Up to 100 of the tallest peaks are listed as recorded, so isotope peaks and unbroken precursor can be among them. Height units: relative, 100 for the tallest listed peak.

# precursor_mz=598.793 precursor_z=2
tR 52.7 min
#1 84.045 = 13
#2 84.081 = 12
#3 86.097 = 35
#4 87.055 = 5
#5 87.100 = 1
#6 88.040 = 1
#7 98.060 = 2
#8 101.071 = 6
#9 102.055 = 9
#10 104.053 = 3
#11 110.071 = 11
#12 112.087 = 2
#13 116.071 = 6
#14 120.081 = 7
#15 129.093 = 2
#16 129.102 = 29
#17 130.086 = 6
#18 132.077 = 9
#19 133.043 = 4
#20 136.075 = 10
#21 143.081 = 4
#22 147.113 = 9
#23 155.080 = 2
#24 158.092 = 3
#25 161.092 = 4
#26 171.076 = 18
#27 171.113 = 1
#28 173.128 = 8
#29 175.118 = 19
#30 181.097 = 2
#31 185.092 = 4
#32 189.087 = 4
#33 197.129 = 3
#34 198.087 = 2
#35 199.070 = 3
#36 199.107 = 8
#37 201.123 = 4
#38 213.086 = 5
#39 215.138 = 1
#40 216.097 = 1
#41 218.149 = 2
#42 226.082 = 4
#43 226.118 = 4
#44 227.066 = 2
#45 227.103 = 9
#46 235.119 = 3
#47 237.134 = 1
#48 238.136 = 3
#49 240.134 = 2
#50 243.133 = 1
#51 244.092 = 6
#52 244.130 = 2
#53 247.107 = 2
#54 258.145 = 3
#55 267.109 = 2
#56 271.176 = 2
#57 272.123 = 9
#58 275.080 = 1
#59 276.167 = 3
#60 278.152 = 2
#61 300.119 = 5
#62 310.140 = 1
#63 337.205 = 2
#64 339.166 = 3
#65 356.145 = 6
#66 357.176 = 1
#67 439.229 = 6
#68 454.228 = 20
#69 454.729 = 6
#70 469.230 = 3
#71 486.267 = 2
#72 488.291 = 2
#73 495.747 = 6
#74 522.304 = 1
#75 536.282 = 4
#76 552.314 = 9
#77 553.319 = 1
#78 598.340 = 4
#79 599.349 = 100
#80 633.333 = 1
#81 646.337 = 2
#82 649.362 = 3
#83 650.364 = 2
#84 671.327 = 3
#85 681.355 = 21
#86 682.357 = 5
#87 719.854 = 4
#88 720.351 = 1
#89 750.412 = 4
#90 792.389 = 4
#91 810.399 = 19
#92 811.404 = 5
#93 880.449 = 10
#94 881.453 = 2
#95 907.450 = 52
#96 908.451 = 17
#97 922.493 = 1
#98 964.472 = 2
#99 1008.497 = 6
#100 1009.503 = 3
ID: STTPEELYTR (firm, 99%)
Modifications: none | Molecular formula: C51H81N13O20 | Theoretical neutral mass: 1195.5721 Da | Matched intensity: 50% | Cleavages seen: 8 of 9 | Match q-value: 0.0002 | Precursor neutral mass: 1195.571 Da | Order taken from the database: S1-T2
Assignments:
immonium E-H2O	84.045
immonium L/I	86.097
immonium L/I iso1	87.100
immonium E	102.055
immonium R-NH3	112.087
immonium Y	136.075
y1-NH3	158.092
a2	161.092
b2-H2O	171.076
TP-CO internal	171.113
y1	175.118
TP-H2O internal	181.097
b2	189.087
TP internal	199.107
EL-CO internal	215.138
PE internal	227.103
EL internal	243.133
b3-H2O	272.123
y2	276.167
PEE internal	356.145
y3	439.229
y7²⁺	454.228
y7²⁺ iso1	454.729
PEEL internal	469.230
y8-H2O²⁺	495.747
y4	552.314
y4 iso1	553.319
y5	681.355
y5 iso1	682.357
y6-H2O	792.389
y6	810.399
y6 iso1	811.404
y7	907.450
y7 iso1	908.451
y8	1008.497
y8 iso1	1009.503

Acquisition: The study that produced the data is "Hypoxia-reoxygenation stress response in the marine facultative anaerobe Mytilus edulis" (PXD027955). Sampled organism(s): Mytilus edulis. Sample details: material: digestive gland mitochondria; extract: phosphoprotein enrichment; treatment: hypoxia-reoxygenation (10 min anoxia, 15 min reoxygenation). The digestion used trypsin. The peptides were measured on Q Exactive.